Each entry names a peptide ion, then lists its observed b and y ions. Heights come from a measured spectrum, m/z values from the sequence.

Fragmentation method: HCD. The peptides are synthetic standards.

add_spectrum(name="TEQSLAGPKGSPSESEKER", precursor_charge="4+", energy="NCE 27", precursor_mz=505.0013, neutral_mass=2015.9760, mz_array=[175.119, 231.098, 324.669, 359.156, 432.257, 463.232, 481.233, 486.911, 524.606, 553.260, 553.616, 561.299, 596.302, 639.317, 648.331, 665.833, 694.344, 729.863, 777.374, 786.405, 829.921, 864.406], intensity_array=[30, 260, 50, 20, 20, 50, 50, 70, 50, 20, 400, 20, 999, 140, 40, 30, 70, 90, 20, 50, 40, 10], ann=["y1", "b2", "y5^2", "b3", "y3", "y13^3", "y8^2", "y14^3", "y15^3", "y10^2", "y16^3", "y4", "y17^3", "y18^3", "y5", "y12^2", "y13^2", "y14^2", "y6", "y15^2", "y16^2", "y7"])

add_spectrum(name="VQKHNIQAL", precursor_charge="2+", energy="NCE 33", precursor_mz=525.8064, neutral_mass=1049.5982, mz_array=[132.102, 203.139, 228.134, 304.169, 331.198, 356.229, 360.711, 412.243, 424.741, 444.282, 460.259, 476.272, 493.288, 558.325, 607.331, 695.383, 720.415, 823.478, 848.474, 919.511, 951.537], intensity_array=[919, 959, 999, 220, 250, 40, 390, 40, 529, 30, 619, 330, 290, 30, 549, 270, 749, 789, 460, 140, 110], ann=["y1", "y2", "b2", "b5^2", "y3", "b3", "b6^2", "y7^2", "b7^2", "y4", "b8^2", "y8^2", "b4", "y5", "b5", "y6", "b6", "y7", "b7", "b8", "y8"])

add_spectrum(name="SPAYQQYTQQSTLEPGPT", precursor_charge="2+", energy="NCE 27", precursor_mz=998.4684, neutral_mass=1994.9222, mz_array=[217.118, 256.129, 274.140, 371.193, 419.193, 500.235, 547.251, 675.310, 838.373, 939.421, 1067.479, 1195.538, 1282.570, 1496.702, 1625.744], intensity_array=[380, 70, 160, 999, 10, 50, 20, 40, 40, 30, 30, 50, 20, 20, 60], ann=["y2", "b3", "y3", "y4", "b4", "y5", "b5", "b6", "b7", "b8", "b9", "b10", "b11", "b13", "b14"])

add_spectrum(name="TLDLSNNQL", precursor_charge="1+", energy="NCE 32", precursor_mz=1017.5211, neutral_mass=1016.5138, mz_array=[215.139, 260.160, 330.166, 374.203, 443.250, 488.246, 530.282, 575.278, 644.325, 758.368, 886.427], intensity_array=[250, 110, 999, 60, 120, 20, 90, 20, 50, 80, 40], ann=["b2", "y2", "b3", "y3", "b4", "y4", "b5", "y5", "b6", "b7", "b8"])

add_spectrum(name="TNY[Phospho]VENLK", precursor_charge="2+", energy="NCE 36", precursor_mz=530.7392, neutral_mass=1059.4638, mz_array=[147.113, 216.098, 260.197, 374.240, 459.128, 480.215, 503.282, 558.196, 602.351, 687.239, 845.380, 959.423], intensity_array=[829, 899, 579, 879, 709, 60, 979, 190, 999, 90, 939, 280], ann=["y1", "b2", "y2", "y3", "b3", "y7^2", "y4", "b4", "y5", "b5", "y6", "y7"])

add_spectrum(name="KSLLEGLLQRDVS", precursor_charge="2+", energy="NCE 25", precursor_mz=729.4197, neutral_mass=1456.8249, mz_array=[627.364, 676.898, 887.495, 1016.537], intensity_array=[500, 999, 333, 333], ann=["b11^2", "b12^2", "y8", "y9"])

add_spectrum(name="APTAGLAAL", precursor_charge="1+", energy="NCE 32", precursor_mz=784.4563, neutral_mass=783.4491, mz_array=[132.102, 169.097, 203.139, 270.145, 274.176, 341.182, 387.260, 398.203, 444.282, 511.287, 515.319, 582.325, 653.362, 713.419], intensity_array=[20, 130, 60, 480, 60, 220, 20, 460, 30, 999, 40, 819, 350, 90], ann=["y1", "b2", "y2", "b3", "y3", "b4", "y4", "b5", "y5", "b6", "y6", "b7", "b8", "y8"])

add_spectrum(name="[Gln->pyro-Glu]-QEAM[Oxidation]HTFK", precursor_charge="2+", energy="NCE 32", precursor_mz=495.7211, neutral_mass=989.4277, mz_array=[147.113, 241.082, 266.648, 294.181, 312.119, 340.165, 375.684, 395.229, 459.154, 532.288, 596.213, 697.261, 750.360, 844.329], intensity_array=[999, 260, 90, 509, 400, 140, 230, 569, 130, 420, 260, 290, 70, 120], ann=["y1", "b2", "y4^2", "y2", "b3", "y5^2", "y6^2", "y3", "b4", "y4", "b5", "b6", "y6", "b7"])